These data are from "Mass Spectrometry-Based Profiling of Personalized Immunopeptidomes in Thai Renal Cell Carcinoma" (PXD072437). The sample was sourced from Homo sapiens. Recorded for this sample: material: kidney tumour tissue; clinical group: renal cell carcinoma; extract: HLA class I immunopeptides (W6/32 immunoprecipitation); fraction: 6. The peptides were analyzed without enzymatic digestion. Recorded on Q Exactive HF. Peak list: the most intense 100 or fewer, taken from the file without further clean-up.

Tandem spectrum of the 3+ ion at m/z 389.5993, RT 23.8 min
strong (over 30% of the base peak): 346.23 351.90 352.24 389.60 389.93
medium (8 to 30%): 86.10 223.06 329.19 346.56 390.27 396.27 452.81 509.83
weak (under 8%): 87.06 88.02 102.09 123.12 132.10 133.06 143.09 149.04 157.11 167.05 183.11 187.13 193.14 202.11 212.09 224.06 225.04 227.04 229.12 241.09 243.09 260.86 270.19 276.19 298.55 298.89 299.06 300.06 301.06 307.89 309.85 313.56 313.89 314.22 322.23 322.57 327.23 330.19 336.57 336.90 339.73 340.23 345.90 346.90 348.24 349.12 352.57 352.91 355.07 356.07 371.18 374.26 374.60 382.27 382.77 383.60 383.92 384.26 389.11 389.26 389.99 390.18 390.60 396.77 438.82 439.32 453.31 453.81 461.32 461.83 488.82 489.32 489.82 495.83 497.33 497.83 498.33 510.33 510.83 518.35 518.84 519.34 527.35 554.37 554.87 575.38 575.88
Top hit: RRIIRILNL
Chance of being right: 0.90
Modifications: none
Formula: C52H99N19O11
Theoretical neutral mass: 1165.7771 Da
Intensity explained: 47%
Source protein: Conserved oligomeric Golgi complex subunit 5 (COG5, Q9UP83)
Species: Homo sapiens
Neutral mass: 1165.776 Da
Order taken from the database: none
Fragment assignments:
* 132.10 = y1
* 157.11 = b2^2
* 270.19 = b4^2
* 348.24 = b5^2
* 461.32 = b7^2
* 518.35 = b8^2
* 229.12 = y2-NH3
* 497.33 = y8-NH3^2
* 339.73 = b5-NH3^2
* 396.27 = b6-NH3^2
* 452.81 = b7-NH3^2
* 509.83 = b8-NH3^2
* 383.60 = prec-H2O^3
* 383.92 = prec-NH3^3
* 389.60 = prec^3
* 86.10 = L/I immonium
* 87.06 = N immonium
* 340.23 = b5-NH3^2 iso1
* 384.26 = prec-NH3^3 iso1
* 389.93 = prec^3 iso1
* 390.27 = prec^3 iso2
* 390.60 = prec^3 iso3
* 396.77 = b6-NH3^2 iso1
* 453.31 = b7-NH3^2 iso1
* 453.81 = b7-NH3^2 iso2
* 510.33 = b8-NH3^2 iso1
* 510.83 = b8-NH3^2 iso2
* 518.84 = b8^2 iso1
* 519.34 = b8^2 iso2